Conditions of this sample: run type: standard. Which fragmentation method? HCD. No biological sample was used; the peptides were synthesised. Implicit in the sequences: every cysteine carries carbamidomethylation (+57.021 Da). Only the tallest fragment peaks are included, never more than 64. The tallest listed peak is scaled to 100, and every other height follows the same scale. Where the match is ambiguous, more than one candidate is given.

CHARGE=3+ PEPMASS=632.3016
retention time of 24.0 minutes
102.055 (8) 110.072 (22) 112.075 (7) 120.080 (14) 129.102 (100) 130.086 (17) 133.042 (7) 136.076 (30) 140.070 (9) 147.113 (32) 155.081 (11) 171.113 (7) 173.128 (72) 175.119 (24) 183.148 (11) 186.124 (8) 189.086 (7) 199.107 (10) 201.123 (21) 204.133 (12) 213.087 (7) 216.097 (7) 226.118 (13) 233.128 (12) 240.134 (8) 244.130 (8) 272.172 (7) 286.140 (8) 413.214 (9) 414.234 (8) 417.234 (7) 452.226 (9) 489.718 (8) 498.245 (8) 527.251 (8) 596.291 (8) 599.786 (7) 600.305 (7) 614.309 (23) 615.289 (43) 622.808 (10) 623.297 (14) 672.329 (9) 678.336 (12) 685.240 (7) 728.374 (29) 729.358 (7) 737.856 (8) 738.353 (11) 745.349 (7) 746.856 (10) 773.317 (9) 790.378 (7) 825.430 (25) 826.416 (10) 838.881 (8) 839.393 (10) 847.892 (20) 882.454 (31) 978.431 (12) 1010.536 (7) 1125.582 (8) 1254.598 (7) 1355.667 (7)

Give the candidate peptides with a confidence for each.
SIDSHTEDKGPIYNYR
Posterior probability: 99%
Lower-ranked matches: -

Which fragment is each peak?
102.055 [Imm-E] | 110.072 [Imm-H] | 136.076 [Imm-Y] | 155.081 [int(GP)] | 173.128 [a2] | 175.119 [y1] | 186.124 [int(KG)] | 201.123 [b2] | 244.130 [int(DK)] | 413.214 [y6++] | 452.226 [y3] | 527.251 [y13+++] | 615.289 [y4] | 678.336 [y11++] | 728.374 [y5] | 737.856 [y12-H2O++] | 738.353 [y12-NH3++] | 746.856 [y12++] | 790.378 [y13++] | 825.430 [y6] | 838.881 [y14-H2O++] | 839.393 [y14-NH3++] | 847.892 [y14++] | 882.454 [y7] | 1010.536 [y8] | 1125.582 [y9] | 1254.598 [y10] | 1355.667 [y11]